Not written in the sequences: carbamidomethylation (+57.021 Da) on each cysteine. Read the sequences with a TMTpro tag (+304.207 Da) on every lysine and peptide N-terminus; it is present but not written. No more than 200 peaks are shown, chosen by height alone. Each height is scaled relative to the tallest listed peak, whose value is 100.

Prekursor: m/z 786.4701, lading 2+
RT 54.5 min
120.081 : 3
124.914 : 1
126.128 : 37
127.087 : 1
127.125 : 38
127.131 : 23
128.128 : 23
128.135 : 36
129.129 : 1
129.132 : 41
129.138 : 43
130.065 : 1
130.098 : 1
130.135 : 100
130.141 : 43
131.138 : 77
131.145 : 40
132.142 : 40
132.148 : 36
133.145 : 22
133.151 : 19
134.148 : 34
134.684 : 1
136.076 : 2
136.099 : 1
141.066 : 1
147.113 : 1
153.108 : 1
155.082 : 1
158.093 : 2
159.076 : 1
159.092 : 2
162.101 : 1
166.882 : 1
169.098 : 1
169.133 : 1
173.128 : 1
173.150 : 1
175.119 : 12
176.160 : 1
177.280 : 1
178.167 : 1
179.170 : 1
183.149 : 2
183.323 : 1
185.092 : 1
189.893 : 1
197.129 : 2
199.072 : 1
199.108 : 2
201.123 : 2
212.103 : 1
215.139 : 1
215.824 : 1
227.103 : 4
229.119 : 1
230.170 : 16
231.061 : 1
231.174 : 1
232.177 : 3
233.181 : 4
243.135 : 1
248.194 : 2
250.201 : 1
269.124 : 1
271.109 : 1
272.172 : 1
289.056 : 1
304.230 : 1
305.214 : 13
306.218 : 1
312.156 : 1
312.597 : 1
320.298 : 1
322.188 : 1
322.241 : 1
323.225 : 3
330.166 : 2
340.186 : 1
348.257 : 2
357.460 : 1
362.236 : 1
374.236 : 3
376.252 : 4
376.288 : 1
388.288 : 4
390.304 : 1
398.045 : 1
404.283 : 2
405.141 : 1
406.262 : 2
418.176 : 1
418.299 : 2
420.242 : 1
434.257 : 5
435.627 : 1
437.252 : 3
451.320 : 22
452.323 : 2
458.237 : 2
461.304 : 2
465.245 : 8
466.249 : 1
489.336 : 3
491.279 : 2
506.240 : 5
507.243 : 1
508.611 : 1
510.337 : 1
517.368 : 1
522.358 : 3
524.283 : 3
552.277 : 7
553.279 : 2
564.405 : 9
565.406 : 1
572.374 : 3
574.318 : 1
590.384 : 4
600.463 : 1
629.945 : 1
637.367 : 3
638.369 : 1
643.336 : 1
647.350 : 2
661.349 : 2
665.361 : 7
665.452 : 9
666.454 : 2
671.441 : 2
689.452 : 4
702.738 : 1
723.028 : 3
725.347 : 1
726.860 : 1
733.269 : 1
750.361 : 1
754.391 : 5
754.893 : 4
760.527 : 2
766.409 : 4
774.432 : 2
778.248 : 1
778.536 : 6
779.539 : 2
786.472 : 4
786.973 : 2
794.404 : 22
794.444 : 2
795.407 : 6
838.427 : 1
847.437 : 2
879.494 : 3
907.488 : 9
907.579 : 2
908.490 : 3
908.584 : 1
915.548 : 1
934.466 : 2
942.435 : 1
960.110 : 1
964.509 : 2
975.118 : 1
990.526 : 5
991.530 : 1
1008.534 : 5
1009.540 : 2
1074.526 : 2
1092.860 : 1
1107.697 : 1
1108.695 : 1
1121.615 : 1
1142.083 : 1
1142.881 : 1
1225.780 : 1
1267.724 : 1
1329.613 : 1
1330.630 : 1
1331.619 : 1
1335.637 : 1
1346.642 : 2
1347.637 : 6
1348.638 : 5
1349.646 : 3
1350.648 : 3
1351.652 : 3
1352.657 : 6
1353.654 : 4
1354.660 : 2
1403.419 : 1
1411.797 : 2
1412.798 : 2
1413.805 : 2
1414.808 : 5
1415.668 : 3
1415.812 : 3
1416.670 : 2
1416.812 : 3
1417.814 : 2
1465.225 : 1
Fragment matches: 130.135 tag reporter, 131.138 tag reporter, 130.141 tag reporter, 129.138 tag reporter, 129.132 tag reporter, 132.142 tag reporter, 131.145 tag reporter, 127.125 tag reporter, 126.128 tag reporter, 132.148 tag reporter, 128.135 tag reporter, 134.148 tag reporter, 127.131 tag reporter, 128.128 tag reporter, 794.404 b4+, 451.320 y1+, 133.145 tag reporter, 133.151 tag reporter, 305.214 tag ion, 907.488 b5+, 665.452 y3+, 564.405 y2+, 465.245 b1+, 552.277 b2+, 665.361 b3+, 778.536 y4+, 795.407 b4+ iso1, 1008.534 b6+, 990.526 b6-H2O+, 766.409 a4+, 786.472 parent++, 637.367 a3+, 908.490 b5+ iso1, 879.494 a5+, 437.252 a1+, 524.283 a2+, 452.323 y1+ iso1, 1009.540 b6+ iso1, 907.579 y5+, 330.166 int. SLE, 666.454 y3+ iso1, 786.973 parent++ iso1, 779.539 y4+ iso1, 553.279 b2+ iso1, 647.350 b3-H2O+, 760.527 y4-H2O+, 1107.697 y7+, 565.406 y2+ iso1, 638.369 a3+ iso1, 312.156 int. SLE-H2O, 991.530 b6-H2O+ iso1, 1108.695 y7+ iso1, 466.249 b1+ iso1, 306.218 tag ion iso1, 129.129 tag reporter, 1121.615 b7+, 908.584 y5+ iso1
Leading candidate: CSLEITLK
Confidence in the match: confident, 99%
PTMs: only the fixed ones; Molecular formula: C57[13C]14H124N12[15N]4O20S; Precursor error: +0.4 ppm; Matched intensity: 75%; Backbone bonds with an ion: 7 of 7; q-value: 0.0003; Protein match: RB1-inducible coiled-coil protein 1 (Rb1cc1, D3ZHK4); Position in protein: 852-859; Species: Rattus norvegicus; Neutral mass: 1570.926 Da; Residues whose order the peaks leave open: none

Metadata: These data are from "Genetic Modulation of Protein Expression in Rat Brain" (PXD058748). The sample originates from Rattus norvegicus. The protein sample was treated with trypsin for digestion. The fragmentation method was HCD, and the measurements were made on Orbitrap Fusion.